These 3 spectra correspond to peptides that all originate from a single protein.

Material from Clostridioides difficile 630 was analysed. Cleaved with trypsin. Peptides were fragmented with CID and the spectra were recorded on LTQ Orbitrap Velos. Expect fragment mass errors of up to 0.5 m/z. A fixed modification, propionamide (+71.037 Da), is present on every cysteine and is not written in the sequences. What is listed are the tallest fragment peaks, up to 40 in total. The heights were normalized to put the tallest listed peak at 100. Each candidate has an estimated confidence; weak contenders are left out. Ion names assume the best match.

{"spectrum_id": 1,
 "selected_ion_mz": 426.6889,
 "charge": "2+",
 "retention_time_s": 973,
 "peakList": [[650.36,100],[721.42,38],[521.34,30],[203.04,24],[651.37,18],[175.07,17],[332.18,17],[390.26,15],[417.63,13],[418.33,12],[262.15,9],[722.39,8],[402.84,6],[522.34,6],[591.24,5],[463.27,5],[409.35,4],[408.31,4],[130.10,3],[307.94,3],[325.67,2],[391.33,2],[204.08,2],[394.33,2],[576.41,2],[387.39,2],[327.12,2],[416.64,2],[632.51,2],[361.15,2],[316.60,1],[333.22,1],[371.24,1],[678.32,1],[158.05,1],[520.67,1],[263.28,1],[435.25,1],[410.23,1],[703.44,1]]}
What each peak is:
175.07: y1 or a2
203.04: b2
262.15: y2
325.67: y5^2+
332.18: b3
390.26: y3
391.33: y3 M+1
417.63: precursor-H2O^2+
463.27: b4
521.34: y4
522.34: y4 M+1
591.24: b5
650.36: y5
651.37: y5 M+1
678.32: b6
721.42: y6
722.39: y6 M+1
Proposed sequence: MAEMQSR, probability 99%

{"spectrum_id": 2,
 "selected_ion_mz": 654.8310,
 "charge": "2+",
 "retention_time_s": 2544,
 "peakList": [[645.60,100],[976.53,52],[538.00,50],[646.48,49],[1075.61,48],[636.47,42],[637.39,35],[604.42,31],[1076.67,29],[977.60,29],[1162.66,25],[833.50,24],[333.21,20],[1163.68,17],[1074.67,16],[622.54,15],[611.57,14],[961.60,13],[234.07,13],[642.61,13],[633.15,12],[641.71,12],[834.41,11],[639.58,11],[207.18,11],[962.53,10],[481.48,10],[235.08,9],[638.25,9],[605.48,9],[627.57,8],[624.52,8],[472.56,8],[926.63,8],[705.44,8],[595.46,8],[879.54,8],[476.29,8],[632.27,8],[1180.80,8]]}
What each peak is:
207.18: a2
234.07: y2
333.21: y3
476.29: b4
481.48: y8^2+
538.00: y9^2+
604.42: y5
605.48: y5 M+1
611.57: y10^2+
645.60: precursor-H2O^2+
705.44: b6
833.50: y7
834.41: y7 M+1
961.60: y8
962.53: y8 M+1
976.53: b8
977.60: b8 M+1
1074.67: y9
1075.61: b9
1076.67: b9 M+1
1162.66: b10
1163.68: b10 M+1
Proposed sequence: SFLQNDRDVSK, probability 99%

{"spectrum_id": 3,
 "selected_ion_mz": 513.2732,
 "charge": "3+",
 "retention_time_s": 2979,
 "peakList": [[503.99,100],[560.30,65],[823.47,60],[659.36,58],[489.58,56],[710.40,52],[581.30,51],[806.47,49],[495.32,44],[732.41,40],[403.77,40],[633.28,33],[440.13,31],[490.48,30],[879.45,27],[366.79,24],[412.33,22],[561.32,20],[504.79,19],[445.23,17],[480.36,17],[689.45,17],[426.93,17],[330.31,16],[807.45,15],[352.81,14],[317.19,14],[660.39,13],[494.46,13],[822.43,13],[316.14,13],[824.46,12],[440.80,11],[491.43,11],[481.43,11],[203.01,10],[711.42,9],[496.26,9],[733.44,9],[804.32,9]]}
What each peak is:
330.31: y6^2+
366.79: b6^2+
403.77: y7^2+
440.13: b7^2+
489.58: b8^2+
560.30: y5
561.32: y5 M+1
633.28: b5
659.36: y6
660.39: y6 M+1
732.41: b6
733.44: b6 M+1
806.47: y7
807.45: y7 M+1
879.45: b7
Proposed sequence: LYNNQVFVADNIK, probability 99%

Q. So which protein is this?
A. Heat shock protein 90 (Heat shock protein HtpG)(High temperature protein G) (htpG, Q18D10).

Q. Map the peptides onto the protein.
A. LYNNQVFVADNIK (315-327), SFLQNDRDVSK (353-363), MAEMQSR (558-564).

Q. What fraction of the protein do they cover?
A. 31 of the 645 residues, or 5%.